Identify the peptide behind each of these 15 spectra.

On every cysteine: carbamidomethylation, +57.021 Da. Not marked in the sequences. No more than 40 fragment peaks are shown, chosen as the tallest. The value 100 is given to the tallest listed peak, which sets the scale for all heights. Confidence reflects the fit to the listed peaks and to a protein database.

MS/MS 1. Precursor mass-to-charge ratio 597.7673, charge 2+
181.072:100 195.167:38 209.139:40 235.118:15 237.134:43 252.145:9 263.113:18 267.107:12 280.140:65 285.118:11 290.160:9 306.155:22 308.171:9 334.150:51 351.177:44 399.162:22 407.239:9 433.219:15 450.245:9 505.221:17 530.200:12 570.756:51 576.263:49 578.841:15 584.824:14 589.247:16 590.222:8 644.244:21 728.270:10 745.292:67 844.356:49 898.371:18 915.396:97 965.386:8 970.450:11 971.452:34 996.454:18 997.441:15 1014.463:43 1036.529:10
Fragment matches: [(181.07, "b1"), (915.40, "y8"), (745.29, "y6"), (280.14, "b2"), (844.36, "y7"), (351.18, "b3"), (1014.46, "y9"), (399.16, "y3"), (644.24, "y5"), (996.45, "y9-H2O"), (898.37, "y8-NH3"), (997.44, "y9-NH3"), (530.20, "y4"), (267.11, "y2-H2O"), (285.12, "y2"), (728.27, "y6-NH3"), (450.25, "b4"), (252.15, "a2")]
Possible peptides:
* (carb)-HVAVTNMNEH 0.99

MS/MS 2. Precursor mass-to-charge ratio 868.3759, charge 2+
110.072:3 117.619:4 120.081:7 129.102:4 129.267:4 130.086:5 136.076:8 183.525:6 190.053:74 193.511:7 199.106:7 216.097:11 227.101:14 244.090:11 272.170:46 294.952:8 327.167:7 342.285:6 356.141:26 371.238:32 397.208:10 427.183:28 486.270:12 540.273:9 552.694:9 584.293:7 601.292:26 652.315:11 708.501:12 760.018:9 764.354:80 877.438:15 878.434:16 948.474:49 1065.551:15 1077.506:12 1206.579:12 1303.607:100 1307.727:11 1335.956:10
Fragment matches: [(1303.61, "y11"), (764.35, "y6"), (190.05, "b1"), (948.47, "y8"), (272.17, "y2"), (371.24, "y3"), (427.18, "PEEA internal"), (601.29, "y5"), (356.14, "PEE internal"), (878.43, "y7 isotope"), (877.44, "y7"), (227.10, "PE internal"), (1077.51, "y9"), (486.27, "y4"), (652.32, "y11++"), (244.09, "EN internal"), (216.10, "EN-CO internal"), (136.08, "Y immonium"), (199.11, "PE-CO internal")]
Possible peptides:
* (ac)-M(ox)ENPEEAIYDDVPR 0.99

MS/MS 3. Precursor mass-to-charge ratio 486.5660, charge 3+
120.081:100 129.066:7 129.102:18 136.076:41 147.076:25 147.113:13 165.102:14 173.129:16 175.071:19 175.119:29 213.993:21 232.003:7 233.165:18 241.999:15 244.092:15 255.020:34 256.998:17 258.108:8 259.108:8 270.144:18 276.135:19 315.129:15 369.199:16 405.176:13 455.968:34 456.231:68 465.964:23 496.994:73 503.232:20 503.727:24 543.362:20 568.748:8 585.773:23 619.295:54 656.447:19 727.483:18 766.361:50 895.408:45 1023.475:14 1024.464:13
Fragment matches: [(120.08, "F immonium"), (456.23, "y4"), (619.30, "y5"), (766.36, "y6"), (895.41, "y7"), (136.08, "Y immonium"), (175.12, "y1"), (147.08, "a2"), (503.73, "y8-NH3++"), (585.77, "y9++"), (503.23, "y8-H2O++"), (276.14, "FQ internal"), (175.07, "b2"), (270.14, "b3-H2O"), (369.20, "y3"), (405.18, "FQE internal"), (258.11, "QE internal")]
Possible peptides:
* SSLFQEFYSGHR 0.99

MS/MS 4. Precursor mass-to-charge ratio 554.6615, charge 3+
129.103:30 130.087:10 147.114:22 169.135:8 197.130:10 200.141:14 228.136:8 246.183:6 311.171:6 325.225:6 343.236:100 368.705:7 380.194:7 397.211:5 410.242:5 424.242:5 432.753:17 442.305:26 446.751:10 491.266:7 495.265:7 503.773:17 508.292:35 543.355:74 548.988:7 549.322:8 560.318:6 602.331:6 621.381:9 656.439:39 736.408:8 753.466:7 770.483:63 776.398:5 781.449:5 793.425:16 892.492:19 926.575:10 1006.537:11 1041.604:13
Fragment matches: [(343.24, "y3"), (543.36, "y5"), (770.48, "y7"), (656.44, "y6"), (508.29, "b4"), (129.10, "y1-H2O"), (442.31, "y4"), (147.11, "y1"), (892.49, "b8"), (503.77, "b9++"), (793.43, "b7"), (200.14, "NL-CO internal"), (1041.60, "y10"), (1006.54, "b9"), (446.75, "b8++"), (197.13, "VP internal"), (130.09, "y1-NH3"), (926.58, "y9"), (621.38, "b5"), (169.14, "VP-CO internal"), (228.14, "NL internal"), (549.32, "precursor-NH3+++ isotope"), (736.41, "b6"), (491.27, "b4-NH3"), (380.19, "LEH internal"), (495.27, "b9-NH3++"), (368.71, "b6++"), (548.99, "precursor-NH3+++"), (246.18, "y2"), (325.23, "y3-H2O"), (602.33, "b11-NH3++"), (560.32, "b10++"), (776.40, "b7-NH3")]
Possible peptides:
* KLEHIDGVNLTVPVK 0.99

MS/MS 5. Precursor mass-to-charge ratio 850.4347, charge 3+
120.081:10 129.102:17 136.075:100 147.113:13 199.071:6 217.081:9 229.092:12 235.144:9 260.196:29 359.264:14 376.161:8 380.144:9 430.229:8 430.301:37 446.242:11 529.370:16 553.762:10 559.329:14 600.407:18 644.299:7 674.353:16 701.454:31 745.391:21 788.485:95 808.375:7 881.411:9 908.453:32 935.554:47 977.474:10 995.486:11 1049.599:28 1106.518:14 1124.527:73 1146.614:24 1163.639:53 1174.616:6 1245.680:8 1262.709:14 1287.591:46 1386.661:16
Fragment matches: [(136.08, "Y immonium"), (788.49, "y8"), (1124.53, "b10"), (1163.64, "y11"), (935.55, "y9"), (1287.59, "b11"), (430.30, "y4"), (908.45, "b8"), (701.45, "y7"), (260.20, "y2"), (1049.60, "y10"), (1146.61, "y11-NH3"), (745.39, "b7"), (600.41, "y6"), (129.10, "y1-H2O"), (529.37, "y5"), (1386.66, "b12"), (674.35, "b6"), (359.26, "y3"), (559.33, "b5"), (1106.52, "b10-H2O"), (1262.71, "y12"), (147.11, "y1"), (229.09, "NN internal"), (995.49, "b9"), (446.24, "b4"), (977.47, "b9-H2O"), (120.08, "F immonium"), (553.76, "b10-H2O++"), (380.14, "YSE internal"), (881.41, "b15++"), (217.08, "SE internal"), (376.16, "NNF internal"), (1245.68, "y12-NH3"), (644.30, "b11++"), (199.07, "SE-H2O internal")]
Possible peptides:
* KSMVLDAYSEYVNNFSTAVAVLK 0.99

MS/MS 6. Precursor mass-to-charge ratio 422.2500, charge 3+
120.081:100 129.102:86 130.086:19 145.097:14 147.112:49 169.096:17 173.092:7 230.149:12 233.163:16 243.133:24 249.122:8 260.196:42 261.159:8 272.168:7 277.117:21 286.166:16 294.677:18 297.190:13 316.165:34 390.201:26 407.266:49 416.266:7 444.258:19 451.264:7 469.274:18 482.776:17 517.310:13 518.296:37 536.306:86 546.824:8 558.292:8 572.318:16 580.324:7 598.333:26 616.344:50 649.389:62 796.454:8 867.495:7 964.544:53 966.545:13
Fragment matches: [(120.08, "F immonium"), (129.10, "y1-H2O"), (536.31, "y4"), (649.39, "y5"), (964.54, "y8"), (616.34, "b6"), (147.11, "y1"), (407.27, "y3"), (260.20, "y2"), (518.30, "y4-H2O"), (316.17, "PAF internal"), (598.33, "b6-H2O"), (390.20, "FLE internal"), (243.13, "LE internal"), (277.12, "EF internal"), (444.26, "KPAF internal"), (130.09, "y1-NH3"), (469.27, "b5"), (169.10, "PA internal"), (482.78, "y8++"), (233.16, "FL-CO internal"), (145.10, "a2"), (297.19, "KPA internal"), (230.15, "TK internal"), (261.16, "FL internal"), (249.12, "EF-CO internal"), (558.29, "PAFLE internal"), (546.82, "y9++"), (796.45, "y6"), (173.09, "b2"), (451.26, "b5-H2O"), (867.50, "y7")]
Possible peptides:
* ATKPAFLEFLK 0.99

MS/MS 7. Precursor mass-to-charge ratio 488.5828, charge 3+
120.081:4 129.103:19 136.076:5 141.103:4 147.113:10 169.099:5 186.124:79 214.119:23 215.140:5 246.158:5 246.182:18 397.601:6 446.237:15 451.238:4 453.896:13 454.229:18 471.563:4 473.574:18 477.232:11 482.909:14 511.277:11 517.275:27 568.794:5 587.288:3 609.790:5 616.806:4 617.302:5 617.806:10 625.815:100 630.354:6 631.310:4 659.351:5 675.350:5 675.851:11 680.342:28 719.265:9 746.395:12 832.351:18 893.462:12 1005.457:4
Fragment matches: [(625.82, "y10++"), (186.12, "a2"), (214.12, "b2"), (129.10, "y1-H2O"), (246.18, "y2"), (482.91, "precursor-NH3+++"), (746.40, "y6"), (893.46, "y7"), (511.28, "y8++"), (147.11, "y1"), (609.79, "b10++"), (568.79, "y9++"), (617.30, "y10-NH3++"), (675.35, "y11++"), (659.35, "y5"), (120.08, "F immonium"), (616.81, "y10-H2O++")]
Possible peptides:
* NVNDKFSFHEVK 0.99

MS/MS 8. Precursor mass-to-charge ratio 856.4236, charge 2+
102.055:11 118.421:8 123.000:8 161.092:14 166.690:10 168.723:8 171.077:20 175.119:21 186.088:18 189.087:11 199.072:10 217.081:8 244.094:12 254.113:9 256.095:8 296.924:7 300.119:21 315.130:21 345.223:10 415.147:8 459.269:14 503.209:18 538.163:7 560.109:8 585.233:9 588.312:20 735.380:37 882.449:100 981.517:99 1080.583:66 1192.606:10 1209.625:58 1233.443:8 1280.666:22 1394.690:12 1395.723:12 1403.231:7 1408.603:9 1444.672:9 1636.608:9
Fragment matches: [(882.45, "y7"), (981.52, "y8"), (1080.58, "y9"), (1209.63, "y10"), (735.38, "y6"), (1280.67, "y11"), (175.12, "y1"), (315.13, "ENA internal"), (300.12, "b3-H2O"), (588.31, "y5"), (171.08, "b2-H2O"), (503.21, "b5"), (186.09, "NA internal"), (459.27, "y4"), (161.09, "a2"), (244.09, "EN internal"), (102.06, "E immonium"), (189.09, "b2"), (345.22, "y3"), (199.07, "SE-H2O internal"), (1192.61, "y10-NH3"), (217.08, "SE internal"), (415.15, "b4-NH3")]
Possible peptides:
* TSENAEVVFFENGLR 0.99

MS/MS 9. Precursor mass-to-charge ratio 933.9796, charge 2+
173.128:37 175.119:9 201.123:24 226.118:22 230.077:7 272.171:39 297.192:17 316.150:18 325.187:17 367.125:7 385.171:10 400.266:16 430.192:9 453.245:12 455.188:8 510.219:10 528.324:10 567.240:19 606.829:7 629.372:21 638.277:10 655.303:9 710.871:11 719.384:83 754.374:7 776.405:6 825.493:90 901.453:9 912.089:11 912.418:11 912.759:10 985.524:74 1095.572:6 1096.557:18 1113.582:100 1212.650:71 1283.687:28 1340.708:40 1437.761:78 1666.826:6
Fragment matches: [(1113.58, "y9"), (825.49, "y7"), (719.38, "y13++"), (1437.76, "y13"), (985.52, "y8"), (1212.65, "y10"), (1340.71, "y12"), (272.17, "y2"), (173.13, "a2"), (1283.69, "y11"), (201.12, "b2"), (226.12, "PGA internal"), (629.37, "y5"), (567.24, "b6-NH3"), (316.15, "b3"), (1096.56, "y9-NH3"), (325.19, "PGAV internal"), (400.27, "y3"), (453.25, "PGAVQ internal"), (710.87, "y13-NH3++"), (528.32, "y4"), (638.28, "b7-NH3"), (510.22, "b5-NH3"), (655.30, "b7"), (175.12, "y1"), (430.19, "b4"), (754.37, "b8"), (230.08, "DN internal"), (606.83, "y10++"), (776.41, "y14++"), (1666.83, "y15"), (1095.57, "y9-H2O")]
Possible peptides:
* SIDNPGAVQCPVTQKPR 0.99

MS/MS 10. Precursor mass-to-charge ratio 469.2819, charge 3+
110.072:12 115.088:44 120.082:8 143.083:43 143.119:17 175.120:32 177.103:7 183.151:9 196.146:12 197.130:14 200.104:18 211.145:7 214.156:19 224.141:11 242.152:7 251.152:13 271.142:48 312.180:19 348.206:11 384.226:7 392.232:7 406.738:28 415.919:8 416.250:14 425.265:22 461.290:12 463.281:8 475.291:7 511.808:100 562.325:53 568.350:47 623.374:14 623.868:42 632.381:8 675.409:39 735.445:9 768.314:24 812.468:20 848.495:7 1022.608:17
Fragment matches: [(511.81, "y8++"), (562.33, "y4"), (271.14, "b3"), (568.35, "y9++"), (115.09, "a2"), (143.08, "b2"), (623.87, "y10-NH3++"), (675.41, "y5"), (175.12, "y1"), (406.74, "y6++"), (425.27, "y3"), (812.47, "y6"), (214.16, "QL-CO internal"), (312.18, "y2"), (200.10, "AQ internal"), (1022.61, "y8"), (251.15, "LH internal"), (110.07, "H immonium"), (461.29, "LPLH internal"), (348.21, "PLH internal"), (183.15, "LP-CO internal"), (632.38, "y10++"), (463.28, "y7++"), (384.23, "b4"), (242.15, "QL internal"), (211.15, "LP internal")]
Possible peptides:
* AAQLPLHLHLHR 0.99

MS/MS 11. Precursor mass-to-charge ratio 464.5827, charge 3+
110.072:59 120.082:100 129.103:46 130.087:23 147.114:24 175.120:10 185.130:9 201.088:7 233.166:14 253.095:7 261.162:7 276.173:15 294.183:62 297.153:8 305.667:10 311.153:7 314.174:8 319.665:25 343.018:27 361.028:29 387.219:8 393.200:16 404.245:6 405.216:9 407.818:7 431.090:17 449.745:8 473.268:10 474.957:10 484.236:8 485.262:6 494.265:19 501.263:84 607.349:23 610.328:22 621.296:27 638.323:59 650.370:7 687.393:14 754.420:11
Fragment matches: [(120.08, "F immonium"), (501.26, "b4"), (294.18, "y2"), (638.32, "b5"), (110.07, "H immonium"), (129.10, "y1-H2O"), (621.30, "b5-NH3"), (319.67, "b5++"), (147.11, "y1"), (607.35, "y5"), (130.09, "y1-NH3"), (610.33, "a5"), (494.27, "y4"), (393.20, "b6++"), (276.17, "y2-H2O"), (233.17, "FI-CO internal"), (754.42, "y6"), (473.27, "a4"), (405.22, "y3-H2O"), (185.13, "IA internal"), (387.22, "b3"), (484.24, "b4-NH3"), (449.75, "b7++"), (314.17, "IAE internal"), (201.09, "AE internal"), (261.16, "FI internal"), (311.15, "b5-NH3++"), (485.26, "b8++")]
Possible peptides:
* RMVNHFIAEFK 0.99

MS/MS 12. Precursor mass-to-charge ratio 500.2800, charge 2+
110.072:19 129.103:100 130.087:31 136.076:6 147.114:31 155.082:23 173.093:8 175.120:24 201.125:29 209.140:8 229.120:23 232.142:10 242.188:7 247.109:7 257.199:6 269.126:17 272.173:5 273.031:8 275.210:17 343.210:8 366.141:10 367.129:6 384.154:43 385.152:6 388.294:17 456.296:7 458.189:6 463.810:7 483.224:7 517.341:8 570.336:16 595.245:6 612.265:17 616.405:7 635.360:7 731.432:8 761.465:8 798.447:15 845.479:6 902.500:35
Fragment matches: [(129.10, "y1-H2O"), (384.15, "b4"), (902.50, "y8"), (130.09, "y1-NH3"), (147.11, "y1"), (201.13, "VE-CO internal"), (229.12, "VE internal"), (155.08, "b2"), (275.21, "y2"), (269.13, "b3"), (388.29, "y3"), (612.27, "b6"), (366.14, "b4-H2O"), (731.43, "y6"), (517.34, "y4"), (616.41, "y5"), (483.22, "b5"), (242.19, "IK internal"), (458.19, "NDVE internal"), (257.20, "y2-H2O"), (367.13, "b4-NH3"), (845.48, "y7"), (595.25, "b6-NH3")]
Possible peptides:
* PGNDVEIKK 0.99

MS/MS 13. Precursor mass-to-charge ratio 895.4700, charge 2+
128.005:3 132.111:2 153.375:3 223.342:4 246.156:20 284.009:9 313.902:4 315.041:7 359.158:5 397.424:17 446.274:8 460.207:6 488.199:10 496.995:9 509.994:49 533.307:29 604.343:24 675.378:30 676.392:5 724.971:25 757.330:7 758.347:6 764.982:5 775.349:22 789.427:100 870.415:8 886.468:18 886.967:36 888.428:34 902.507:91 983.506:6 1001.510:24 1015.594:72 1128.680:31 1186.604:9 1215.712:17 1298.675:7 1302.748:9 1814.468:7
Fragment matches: [(789.43, "y8"), (902.51, "y9"), (1015.59, "y10"), (886.97, "precursor-NH3++"), (888.43, "b9"), (1128.68, "y11"), (675.38, "y7"), (533.31, "y5"), (1001.51, "b10"), (604.34, "y6"), (775.35, "b8"), (246.16, "y2"), (886.47, "precursor-H2O++"), (1215.71, "y12"), (488.20, "b5"), (1302.75, "y13"), (1186.60, "b12"), (446.27, "y4"), (870.42, "b9-H2O"), (757.33, "b8-H2O"), (983.51, "b10-H2O"), (460.21, "a5"), (359.16, "b4")]
Possible peptides:
* VSGDESSLLLNAASTVAR 0.99

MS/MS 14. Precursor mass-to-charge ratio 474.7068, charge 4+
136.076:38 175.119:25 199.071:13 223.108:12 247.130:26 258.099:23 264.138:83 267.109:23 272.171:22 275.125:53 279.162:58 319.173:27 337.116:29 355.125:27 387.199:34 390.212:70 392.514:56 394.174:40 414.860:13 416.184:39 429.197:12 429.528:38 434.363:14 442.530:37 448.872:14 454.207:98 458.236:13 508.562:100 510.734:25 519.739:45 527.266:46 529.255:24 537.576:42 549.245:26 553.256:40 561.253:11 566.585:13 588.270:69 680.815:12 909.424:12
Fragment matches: [(508.56, "y14+++"), (454.21, "y13+++"), (264.14, "y5++"), (390.21, "y4"), (588.27, "y11++"), (392.51, "y11+++"), (275.13, "HH internal"), (527.27, "y5"), (519.74, "y10++"), (537.58, "y15+++"), (136.08, "Y immonium"), (355.13, "b4-H2O"), (319.17, "y3"), (247.13, "HH-CO internal"), (175.12, "y1"), (510.73, "y10-H2O++"), (267.11, "HE internal"), (566.59, "y16+++"), (199.07, "b2"), (680.82, "y13++"), (909.42, "y9")]
Possible peptides:
* (pyro)-QSSSYGQHESASHHASGR 0.99

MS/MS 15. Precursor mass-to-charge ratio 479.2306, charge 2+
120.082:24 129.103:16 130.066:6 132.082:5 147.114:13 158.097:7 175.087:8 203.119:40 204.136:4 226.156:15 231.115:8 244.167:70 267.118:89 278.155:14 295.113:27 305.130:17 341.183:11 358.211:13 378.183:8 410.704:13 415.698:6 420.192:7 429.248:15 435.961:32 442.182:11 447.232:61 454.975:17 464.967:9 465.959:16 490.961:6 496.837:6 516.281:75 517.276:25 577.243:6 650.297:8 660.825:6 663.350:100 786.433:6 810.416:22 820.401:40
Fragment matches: [(663.35, "y6"), (267.12, "a2"), (516.28, "y5"), (244.17, "y2"), (447.23, "precursor-CH4SO++"), (295.11, "b2"), (120.08, "F immonium"), (810.42, "y7"), (129.10, "y1-H2O"), (226.16, "y2-H2O"), (429.25, "y4"), (147.11, "y1"), (358.21, "y3"), (442.18, "b3"), (341.18, "y3-NH3"), (231.12, "b2-CH4SO"), (650.30, "b6-CH4SO"), (378.18, "b3-CH4SO"), (420.19, "FSAN internal")]
Possible peptides:
* M(ox)FFSANPK 0.99

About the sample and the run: Sample organism: Homo sapiens. The technique used to fragment the peptides was HCD.